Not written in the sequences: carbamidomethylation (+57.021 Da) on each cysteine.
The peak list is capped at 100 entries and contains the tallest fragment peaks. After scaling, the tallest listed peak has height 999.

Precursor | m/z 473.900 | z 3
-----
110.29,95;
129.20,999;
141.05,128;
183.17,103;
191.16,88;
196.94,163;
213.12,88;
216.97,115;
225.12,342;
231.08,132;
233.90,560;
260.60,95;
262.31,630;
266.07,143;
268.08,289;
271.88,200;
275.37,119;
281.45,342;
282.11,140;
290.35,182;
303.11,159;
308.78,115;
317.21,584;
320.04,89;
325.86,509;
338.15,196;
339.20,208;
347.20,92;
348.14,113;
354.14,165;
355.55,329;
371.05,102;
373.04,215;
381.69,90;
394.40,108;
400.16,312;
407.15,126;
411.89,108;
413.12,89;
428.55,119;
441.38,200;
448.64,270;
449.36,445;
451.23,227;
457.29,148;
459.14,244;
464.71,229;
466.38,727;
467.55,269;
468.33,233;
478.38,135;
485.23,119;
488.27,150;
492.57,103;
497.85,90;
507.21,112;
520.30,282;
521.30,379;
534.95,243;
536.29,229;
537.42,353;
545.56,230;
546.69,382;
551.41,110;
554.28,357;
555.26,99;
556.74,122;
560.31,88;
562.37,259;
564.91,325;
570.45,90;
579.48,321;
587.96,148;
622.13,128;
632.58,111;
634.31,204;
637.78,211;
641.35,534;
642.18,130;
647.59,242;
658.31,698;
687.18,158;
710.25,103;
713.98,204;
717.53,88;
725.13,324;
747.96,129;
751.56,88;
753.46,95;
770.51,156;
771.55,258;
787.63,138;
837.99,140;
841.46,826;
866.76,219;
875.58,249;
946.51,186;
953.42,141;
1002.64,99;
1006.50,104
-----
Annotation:
262.31	y2 +SR
554.28	y4 +YE
641.35	y5 +S
770.51	y6 +E
841.46	y7 +A
546.69	y9++ +HI
466.38	b4
233.90	b4++
579.48	b5 +I
290.35	b5++
325.86	b6++ +A
183.17	b2-NH3
449.36	b4-NH3
562.37	b5-NH3
110.29	immonium H
467.55	b4 isotope
555.26	y4 isotope
642.18	y5 isotope
Best candidate: KAEHIAESYESR
Match confidence: near certain, 99%
Mods: none
Bond coverage: 7 of 11
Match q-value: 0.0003
Observed mass: 1418.678 Da
Residues the ladder does not order: K1-E3, Y9-E10, S11-R12

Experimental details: The specimen is from Methylorubrum extorquens PA1. Recorded for this sample: strain: PA1; material: bacterial cells; setting: in planta (Arabidopsis thaliana phyllosphere). The digest was prepared with trypsin. These are HCD spectra acquired on Orbitrap Fusion. Fragment m/z values are accurate only to about 0.5.